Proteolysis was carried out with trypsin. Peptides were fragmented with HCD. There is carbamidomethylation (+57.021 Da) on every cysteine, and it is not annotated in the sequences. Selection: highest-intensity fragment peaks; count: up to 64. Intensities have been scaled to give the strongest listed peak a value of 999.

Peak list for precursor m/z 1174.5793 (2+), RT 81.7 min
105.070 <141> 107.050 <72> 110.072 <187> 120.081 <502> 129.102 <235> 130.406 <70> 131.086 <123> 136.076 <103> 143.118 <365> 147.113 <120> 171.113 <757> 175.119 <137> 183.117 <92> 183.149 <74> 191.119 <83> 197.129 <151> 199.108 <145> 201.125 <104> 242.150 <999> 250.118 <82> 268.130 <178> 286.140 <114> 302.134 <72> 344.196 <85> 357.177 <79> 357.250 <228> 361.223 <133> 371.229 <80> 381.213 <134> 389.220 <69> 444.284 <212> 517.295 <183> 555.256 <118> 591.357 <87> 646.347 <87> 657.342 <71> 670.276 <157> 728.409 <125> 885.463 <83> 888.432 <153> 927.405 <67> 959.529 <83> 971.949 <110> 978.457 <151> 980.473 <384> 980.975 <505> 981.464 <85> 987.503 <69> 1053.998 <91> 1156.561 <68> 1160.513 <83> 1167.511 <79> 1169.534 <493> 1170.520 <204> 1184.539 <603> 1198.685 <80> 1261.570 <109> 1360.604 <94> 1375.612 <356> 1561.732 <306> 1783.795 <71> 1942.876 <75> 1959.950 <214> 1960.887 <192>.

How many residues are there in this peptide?
It has 21 residues.

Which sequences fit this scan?
GIAFPTSISVNNCVCHFSPLK
Assignment confidence: almost certain, 99%
Alternatives: none

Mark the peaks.
imm(H) (110.07), imm(F) (120.08), y1-H2O (129.10), a2 (143.12), y1 (147.11), b2 (171.11), int. PT (199.11), int. SI (201.13), b3 (242.15), int. PTS-H2O (268.13), int. PTS (286.14), y3 (357.25), a4 (361.22), b4 (389.22), y4 (444.28), y5 (591.36), y6 (728.41), y7 (888.43), y17-NH3++ (971.95), y17++ (980.47), y17++ 13C (980.98), y8 (987.50), y18++ (1054.00), y10 (1261.57), y11 (1375.61), y13 (1561.73), y17-NH3 (1942.88), y17 (1959.95)

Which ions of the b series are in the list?
b2, b3 and b4.

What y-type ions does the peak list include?
y1, y3, y4, y5, y6, y7, y8, y10, y11, y13, y17 and y18.

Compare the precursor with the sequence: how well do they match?
The m/z should be 1174.5799 in theory, so the error is -0.5 ppm.

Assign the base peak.
Identity of m/z 242.150: b3 - the first 3 residues (GIA), charge 1+.